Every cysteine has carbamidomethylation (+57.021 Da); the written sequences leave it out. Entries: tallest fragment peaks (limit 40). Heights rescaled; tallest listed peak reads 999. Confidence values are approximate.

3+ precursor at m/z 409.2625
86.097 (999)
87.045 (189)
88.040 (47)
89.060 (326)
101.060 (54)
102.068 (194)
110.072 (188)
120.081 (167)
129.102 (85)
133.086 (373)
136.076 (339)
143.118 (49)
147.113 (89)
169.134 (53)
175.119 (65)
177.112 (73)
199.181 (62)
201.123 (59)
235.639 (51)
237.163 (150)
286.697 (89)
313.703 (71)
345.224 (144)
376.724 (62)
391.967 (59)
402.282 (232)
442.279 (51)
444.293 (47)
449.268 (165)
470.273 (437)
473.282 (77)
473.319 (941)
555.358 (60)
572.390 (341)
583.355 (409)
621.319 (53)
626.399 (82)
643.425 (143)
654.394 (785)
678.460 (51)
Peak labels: 147.113 -> y1 | 402.282 -> y3 | 473.319 -> y4 | 237.163 -> y4 2+ | 572.390 -> y5 | 286.697 -> y5 2+ | 643.425 -> y6 | 470.273 -> b4 | 235.639 -> b4 2+ | 583.355 -> b5 | 654.394 -> b6 | 129.102 -> y1-H2O | 555.358 -> y5-NH3 | 626.399 -> y6-NH3 | 313.703 -> y6-NH3 2+ | 442.279 -> a4 | 86.097 -> immonium L/I
Best hit: IRAEIAVAVRK
Chance of being right: 0.99
PTMs: none; Formula: C54H100N18O14; Theoretical neutral mass: 1224.7666 Da; Source protein: 5-methyltetrahydropteroyltriglutamate--homocysteine methyltransferase (metE, Q0K0V6); Measured neutral mass: 1224.766 Da

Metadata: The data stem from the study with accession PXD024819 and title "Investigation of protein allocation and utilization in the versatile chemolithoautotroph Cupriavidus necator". The biological material was derived from Cupriavidus necator H16. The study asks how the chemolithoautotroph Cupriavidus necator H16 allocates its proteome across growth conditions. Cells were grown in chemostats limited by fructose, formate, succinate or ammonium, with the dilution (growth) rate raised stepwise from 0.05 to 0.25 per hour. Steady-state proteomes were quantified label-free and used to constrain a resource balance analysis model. Sample conditions: strain: H16 (DSM 428); genome: GCA_000009285.2; material: whole cells; setting: chemostat steady state; medium: minimal medium, ammonium limitation (fructose carbon source); dilution rate: 0.25 per hour. Protease: trypsin. Instrument and fragmentation method: Q Exactive HF, HCD.